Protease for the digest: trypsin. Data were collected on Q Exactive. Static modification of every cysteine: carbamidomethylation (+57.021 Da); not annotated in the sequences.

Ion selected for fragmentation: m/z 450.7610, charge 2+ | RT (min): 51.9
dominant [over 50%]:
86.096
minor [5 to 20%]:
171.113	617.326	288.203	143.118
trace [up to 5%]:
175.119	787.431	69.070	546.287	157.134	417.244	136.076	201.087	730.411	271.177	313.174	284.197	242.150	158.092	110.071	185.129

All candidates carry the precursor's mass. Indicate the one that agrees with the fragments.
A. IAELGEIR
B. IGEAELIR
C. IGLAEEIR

Choose C, IGLAEEIR.

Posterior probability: 99%
Peak identities: {"86.096": "Imm-L/I", "171.113": "b2+", "617.326": "y5+", "288.203": "y2+", "143.118": "a2+", "175.119": "y1+", "787.431": "y7+", "546.287": "y4+", "157.134": "internal LA-CO", "417.244": "y3+", "201.087": "internal AE", "730.411": "y6+", "271.177": "y2-NH3+", "284.197": "b3+", "242.150": "internal GLA", "158.092": "y1-NH3+", "185.129": "internal LA"}